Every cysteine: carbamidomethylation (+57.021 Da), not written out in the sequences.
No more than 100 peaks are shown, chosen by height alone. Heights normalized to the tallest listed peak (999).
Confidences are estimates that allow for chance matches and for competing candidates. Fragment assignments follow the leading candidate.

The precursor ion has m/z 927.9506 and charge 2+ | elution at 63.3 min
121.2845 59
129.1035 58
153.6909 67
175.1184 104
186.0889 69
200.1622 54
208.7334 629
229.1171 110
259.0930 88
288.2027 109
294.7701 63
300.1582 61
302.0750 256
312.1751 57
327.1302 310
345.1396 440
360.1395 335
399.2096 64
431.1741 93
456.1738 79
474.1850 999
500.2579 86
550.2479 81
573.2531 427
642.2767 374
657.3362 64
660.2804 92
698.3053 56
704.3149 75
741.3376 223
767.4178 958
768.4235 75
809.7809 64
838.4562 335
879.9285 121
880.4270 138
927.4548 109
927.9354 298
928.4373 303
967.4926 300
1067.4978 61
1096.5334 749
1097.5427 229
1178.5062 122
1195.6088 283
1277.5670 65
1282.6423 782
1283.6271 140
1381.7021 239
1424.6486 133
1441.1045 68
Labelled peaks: y1 +R 175.1184 | y2 +H 312.1751 | y3 +S 399.2096 | y4 +T 500.2579 | y7 +PGL 767.4178 | y8 +A 838.4562 | y9 +E 967.4926 | y10 +E 1096.5334 | y11 +V 1195.6088 | y12 +S 1282.6423 | y13 +V 1381.7021 | b3 +(+43.01)-ATE 345.1396 | b4 +E 474.1850 | b5 +V 573.2531 | b6 +S 660.2804 | b3-H2O 327.1302 | b4-H2O 456.1738 | b6-H2O 642.2767 | b7-H2O 741.3376 | internal EV 229.1171 | internal EE 259.0930 | internal TEE 360.1395 | y7 isotope 768.4235 | y10 isotope 1097.5427
What it could be: {"(+43.01)-ATEEVSVEEAPGLTSHR": "90%"}
Formula: C76H123N23O31; Monoisotopic mass: 1853.8755 Da; Intensity explained: 69%; Bonds covered: 12 of 16; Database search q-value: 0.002; Order not shown by the fragments: A1-E3, P11-L13

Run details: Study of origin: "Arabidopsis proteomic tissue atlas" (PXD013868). The sample originates from Arabidopsis thaliana. Conditions of this sample: strain: Columbia-0; genotype: wild type. Protease for the digest: trypsin. The mass spectrometer used was Q Exactive HF, with HCD as the fragmentation method.